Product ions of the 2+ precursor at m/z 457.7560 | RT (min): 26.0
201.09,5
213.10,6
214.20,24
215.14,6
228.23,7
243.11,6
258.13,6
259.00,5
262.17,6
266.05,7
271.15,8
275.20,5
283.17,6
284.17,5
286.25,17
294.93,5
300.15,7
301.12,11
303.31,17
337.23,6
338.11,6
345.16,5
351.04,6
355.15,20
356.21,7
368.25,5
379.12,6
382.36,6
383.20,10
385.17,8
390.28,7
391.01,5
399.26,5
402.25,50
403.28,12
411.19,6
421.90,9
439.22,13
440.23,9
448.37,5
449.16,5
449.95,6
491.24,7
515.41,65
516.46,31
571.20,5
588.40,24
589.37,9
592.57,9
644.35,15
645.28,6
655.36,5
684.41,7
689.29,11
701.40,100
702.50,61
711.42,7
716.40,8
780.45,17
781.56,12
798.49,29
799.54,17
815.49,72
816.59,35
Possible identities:
1. VNGEIVQR (99%)
Modified residues: none
Theoretical neutral mass: 913.4981 Da
Share of listed intensity explained: 54%
Backbone bonds with an ion: 6 of 7
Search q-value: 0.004
Measured neutral mass: 913.497 Da
Peptide ends: one end was not made by the enzyme
Residues the ladder does not order: Q7-R8
Ion assignments: 701.40 -> y6; 815.49 -> y7; 515.41 -> y4; 402.25 -> y3; 816.59 -> y7 13C; 798.49 -> y7-NH3; 214.20 -> b2; 286.25 -> y2-NH3; 303.31 -> y2; 799.54 -> y7-NH3 13C; 644.35 -> y5; 403.28 -> y3 13C; 383.20 -> b4-NH3; 385.17 -> y3-NH3; 271.15 -> b3; 684.41 -> y6-NH3; 243.11 -> a3; 645.28 -> y5 13C

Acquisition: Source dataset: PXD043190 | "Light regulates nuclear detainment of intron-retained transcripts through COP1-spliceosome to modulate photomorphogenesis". The sample was prepared from Arabidopsis thaliana. Sample details: genotype: DCS6 overexpression (YFP tag); treatment: immunoprecipitation bait DCS6 (YFP tag). Proteolysis: trypsin. Mass spectrometer Orbitrap Fusion, fragmentation HCD. MS2 resolution: low (0.5 m/z tolerance).